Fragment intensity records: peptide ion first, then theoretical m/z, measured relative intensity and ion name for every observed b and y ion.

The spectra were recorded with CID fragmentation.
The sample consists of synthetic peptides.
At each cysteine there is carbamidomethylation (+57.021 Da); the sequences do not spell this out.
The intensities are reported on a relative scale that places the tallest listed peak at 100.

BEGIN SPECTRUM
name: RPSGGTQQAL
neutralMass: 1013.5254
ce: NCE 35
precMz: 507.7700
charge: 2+
| m/z | 相対強度 | 帰属 |
| ---: | ---: | ---: |
| 883.438 | 4 | b9 |
| 858.432 | 1 | y9 |
| 812.401 | 12 | b8 |
| 761.379 | 2 | y8 |
| 684.342 | 8 | b7 |
| 674.347 | 1 | y7 |
| 617.325 | 1 | y6 |
| 560.304 | 1 | y5 |
| 556.284 | 2 | b6 |
| 459.256 | 1 | y4 |
| 455.236 | 1 | b5 |
| 442.223 | 100 | b9^2 |
| 406.704 | 21 | b8^2 |
| 398.215 | 3 | b4 |
| 342.675 | 2 | b7^2 |
| 341.193 | 1 | b3 |
| 331.198 | 2 | y3 |
| 278.646 | 1 | b6^2 |
| 254.161 | 3 | b2 |
| 228.122 | 1 | b5^2 |
| 203.139 | 5 | y2 |
END SPECTRUM

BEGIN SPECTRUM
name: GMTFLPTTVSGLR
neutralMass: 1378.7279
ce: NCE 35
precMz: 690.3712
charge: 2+
| m/z | 相対強度 | 帰属 |
| ---: | ---: | ---: |
| 1205.623 | 2 | b12 |
| 1191.673 | 1 | y11 |
| 1092.539 | 1 | b11 |
| 1090.625 | 4 | y10 |
| 1035.518 | 2 | b10 |
| 948.486 | 3 | b9 |
| 943.557 | 12 | y9 |
| 849.417 | 2 | b8 |
| 830.473 | 100 | y8 |
| 748.370 | 1 | b7 |
| 733.420 | 1 | y7 |
| 661.860 | 1 | y12^2 |
| 647.322 | 1 | b6 |
| 632.373 | 2 | y6 |
| 596.340 | 9 | y11^2 |
| 550.269 | 34 | b5 |
| 545.816 | 1 | y10^2 |
| 531.325 | 2 | y5 |
| 472.282 | 1 | y9^2 |
| 437.185 | 3 | b4 |
| 432.257 | 5 | y4 |
| 415.740 | 1 | y8^2 |
| 345.224 | 2 | y3 |
| 290.117 | 2 | b3 |
| 288.203 | 1 | y2 |
END SPECTRUM

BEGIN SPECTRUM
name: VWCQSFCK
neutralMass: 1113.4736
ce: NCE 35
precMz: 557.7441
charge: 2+
| m/z | 相対強度 | 帰属 |
| ---: | ---: | ---: |
| 1015.412 | 2 | y7 |
| 968.375 | 5 | b7 |
| 829.333 | 100 | y6 |
| 808.345 | 3 | b6 |
| 669.302 | 19 | y5 |
| 661.276 | 3 | b5 |
| 574.244 | 2 | b4 |
| 541.244 | 12 | y4 |
| 508.210 | 32 | y7^2 |
| 454.212 | 5 | y3 |
| 446.186 | 11 | b3 |
| 415.170 | 6 | y6^2 |
| 335.155 | 1 | y5^2 |
| 307.143 | 5 | y2 |
| 286.155 | 31 | b2 |
| 271.126 | 1 | y4^2 |
END SPECTRUM

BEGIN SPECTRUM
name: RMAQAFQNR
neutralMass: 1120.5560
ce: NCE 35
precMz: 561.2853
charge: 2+
| m/z | 相対強度 | 帰属 |
| ---: | ---: | ---: |
| 965.462 | 100 | y8 |
| 947.452 | 69 | b8 |
| 834.422 | 79 | y7 |
| 833.409 | 58 | b7 |
| 763.385 | 19 | y6 |
| 705.350 | 76 | b6 |
| 635.326 | 26 | y5 |
| 564.289 | 6 | y4 |
| 558.282 | 1 | b5 |
| 487.245 | 41 | b4 |
| 483.235 | 6 | y8^2 |
| 474.229 | 4 | b8^2 |
| 417.220 | 9 | y3 |
| 417.208 | 9 | b7^2 |
| 382.196 | 7 | y6^2 |
| 359.186 | 12 | b3 |
| 353.179 | 3 | b6^2 |
| 318.167 | 1 | y5^2 |
| 289.162 | 7 | y2 |
| 288.149 | 8 | b2 |
| 282.648 | 1 | y4^2 |
| 279.644 | 1 | b5^2 |
| 244.126 | 4 | b4^2 |
| 175.119 | 21 | y1 |
END SPECTRUM

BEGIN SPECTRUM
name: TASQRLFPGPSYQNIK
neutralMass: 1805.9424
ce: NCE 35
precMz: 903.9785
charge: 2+
| m/z | 相対強度 | 帰属 |
| ---: | ---: | ---: |
| 1660.844 | 4 | b15 |
| 1634.865 | 1 | y14 |
| 1547.833 | 6 | y13 |
| 1547.760 | 6 | b14 |
| 1433.717 | 9 | b13 |
| 1419.774 | 1 | y12 |
| 1305.659 | 8 | b12 |
| 1263.673 | 4 | y11 |
| 1150.589 | 9 | y10 |
| 1142.595 | 5 | b11 |
| 1055.563 | 1 | b10 |
| 1003.521 | 57 | y9 |
| 958.510 | 9 | b9 |
| 906.468 | 1 | y8 |
| 853.455 | 2 | y15^2 |
| 849.446 | 7 | y7 |
| 830.926 | 11 | b15^2 |
| 817.936 | 14 | y14^2 |
| 804.436 | 100 | b7 |
| 774.420 | 10 | y13^2 |
| 774.384 | 10 | b14^2 |
| 752.394 | 2 | y6 |
| 717.362 | 3 | b13^2 |
| 710.391 | 2 | y12^2 |
| 665.362 | 4 | y5 |
| 657.368 | 11 | b6 |
| 653.333 | 1 | b12^2 |
| 632.340 | 3 | y11^2 |
| 571.801 | 1 | b11^2 |
| 544.284 | 8 | b5 |
| 528.285 | 1 | b10^2 |
| 502.298 | 3 | y4 |
| 502.264 | 3 | y9^2 |
| 451.248 | 1 | b8^2 |
| 388.183 | 1 | b4 |
| 374.240 | 3 | y3 |
| 260.197 | 1 | y2 |
| 260.124 | 1 | b3 |
END SPECTRUM

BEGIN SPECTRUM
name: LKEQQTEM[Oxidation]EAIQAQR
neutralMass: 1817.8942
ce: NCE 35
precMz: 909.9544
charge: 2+
| m/z | 相対強度 | 帰属 |
| ---: | ---: | ---: |
| 1644.790 | 12 | b14 |
| 1577.722 | 14 | y13 |
| 1516.731 | 20 | b13 |
| 1448.680 | 27 | y12 |
| 1445.694 | 35 | b12 |
| 1320.621 | 31 | y11 |
| 1317.635 | 76 | b11 |
| 1204.551 | 17 | b10 |
| 1192.563 | 83 | y10 |
| 1133.514 | 23 | b9 |
| 1091.515 | 45 | y9 |
| 1004.472 | 3 | b8 |
| 962.472 | 49 | y8 |
| 857.436 | 36 | b7 |
| 853.412 | 27 | y14^2 |
| 815.437 | 62 | y7 |
| 789.365 | 16 | y13^2 |
| 728.394 | 20 | b6 |
| 723.351 | 15 | b12^2 |
| 686.394 | 53 | y6 |
| 659.321 | 5 | b11^2 |
| 627.346 | 10 | b5 |
| 615.357 | 98 | y5 |
| 602.779 | 1 | b10^2 |
| 567.261 | 6 | b9^2 |
| 502.273 | 100 | y4 |
| 499.287 | 8 | b4 |
| 429.222 | 5 | b7^2 |
| 408.222 | 7 | y7^2 |
| 374.215 | 45 | y3 |
| 371.229 | 9 | b3 |
| 303.178 | 12 | y2 |
END SPECTRUM